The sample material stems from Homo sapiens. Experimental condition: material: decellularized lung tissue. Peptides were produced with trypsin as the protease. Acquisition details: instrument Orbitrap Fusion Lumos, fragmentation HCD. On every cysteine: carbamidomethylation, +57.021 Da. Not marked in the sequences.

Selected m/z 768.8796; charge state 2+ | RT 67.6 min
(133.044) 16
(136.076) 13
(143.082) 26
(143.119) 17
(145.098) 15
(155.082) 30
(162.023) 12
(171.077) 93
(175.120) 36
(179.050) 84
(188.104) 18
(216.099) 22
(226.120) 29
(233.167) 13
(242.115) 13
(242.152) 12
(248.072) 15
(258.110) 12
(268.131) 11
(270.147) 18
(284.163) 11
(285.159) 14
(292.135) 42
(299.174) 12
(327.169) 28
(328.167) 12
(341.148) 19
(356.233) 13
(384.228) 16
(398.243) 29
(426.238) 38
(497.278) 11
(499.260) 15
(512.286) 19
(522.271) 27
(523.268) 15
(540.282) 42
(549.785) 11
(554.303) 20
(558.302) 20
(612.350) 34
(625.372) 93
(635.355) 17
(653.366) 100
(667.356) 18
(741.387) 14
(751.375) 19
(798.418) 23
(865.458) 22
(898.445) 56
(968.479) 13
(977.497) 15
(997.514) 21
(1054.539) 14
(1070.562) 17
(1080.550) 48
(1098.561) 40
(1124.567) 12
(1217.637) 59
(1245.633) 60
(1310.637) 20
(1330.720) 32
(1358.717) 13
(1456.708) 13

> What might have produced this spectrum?
SQSVRPGADVTFIC, probability 0.99

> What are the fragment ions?
133.044  imm(C(cam))
179.050  y1
188.104  a2
216.099  b2
226.120  internal-PGA
292.135  y2
341.148  internal-PGAD
499.260  b10++
549.785  b11++
558.302  b5
898.445  b9
997.514  b10
1070.562  a11
1080.550  b11-H2O
1098.561  b11
1217.637  a12
1245.633  b12
1330.720  a13
1358.717  b13